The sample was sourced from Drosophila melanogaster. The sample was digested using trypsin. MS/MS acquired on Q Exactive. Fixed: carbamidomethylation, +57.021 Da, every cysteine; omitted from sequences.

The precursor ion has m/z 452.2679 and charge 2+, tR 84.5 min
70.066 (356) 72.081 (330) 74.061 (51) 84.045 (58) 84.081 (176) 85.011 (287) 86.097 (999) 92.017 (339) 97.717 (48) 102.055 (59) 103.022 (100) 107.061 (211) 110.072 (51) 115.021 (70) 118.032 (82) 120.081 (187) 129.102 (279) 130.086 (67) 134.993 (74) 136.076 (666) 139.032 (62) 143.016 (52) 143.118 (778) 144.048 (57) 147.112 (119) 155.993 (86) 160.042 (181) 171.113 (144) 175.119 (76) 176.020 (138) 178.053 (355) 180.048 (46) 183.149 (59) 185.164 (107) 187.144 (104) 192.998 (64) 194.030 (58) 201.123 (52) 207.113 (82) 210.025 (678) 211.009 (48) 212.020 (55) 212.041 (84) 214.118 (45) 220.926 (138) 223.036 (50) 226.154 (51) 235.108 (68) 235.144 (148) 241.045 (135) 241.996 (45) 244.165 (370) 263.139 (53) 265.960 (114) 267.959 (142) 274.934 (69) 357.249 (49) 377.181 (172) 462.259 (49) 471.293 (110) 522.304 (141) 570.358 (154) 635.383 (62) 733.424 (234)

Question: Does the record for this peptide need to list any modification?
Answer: Negative.

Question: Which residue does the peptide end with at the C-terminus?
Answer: It is lysine (K).

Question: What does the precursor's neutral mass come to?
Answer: 902.521 Da, which is the difference m/z − 1.00728 multiplied by 2.

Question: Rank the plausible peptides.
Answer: GLYVNLPK [99%]

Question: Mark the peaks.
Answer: 147.112 [y(1)], 244.165 [y(2)], 357.249 [y(3)], 471.293 [y(4)], 570.358 [y(5)], 733.424 [y(6)], 171.113 [b(2)], 129.102 [y(1)-H2O], 130.086 [y(1)-NH3], 226.154 [y(2)-H2O], 143.118 [a(2)], 214.118 [internal-VN], 235.144 [internal-YV-CO], 263.139 [internal-YV], 377.181 [internal-YVN], 70.066 [imm(P)], 72.081 [imm(V)], 84.081 [imm(K-NH3)], 86.097 [imm(L/I)], 136.076 [imm(Y)]

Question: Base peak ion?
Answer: The peak at m/z 86.097 is the ion imm(L/I), which here means the immonium ion of leucine or isoleucine.

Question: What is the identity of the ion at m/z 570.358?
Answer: m/z 570.358 corresponds to y(5), i.e. the last 5 residues (VNLPK), charge 1+.

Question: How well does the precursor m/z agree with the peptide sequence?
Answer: Error -1.4 ppm vs. calculated m/z 452.2686.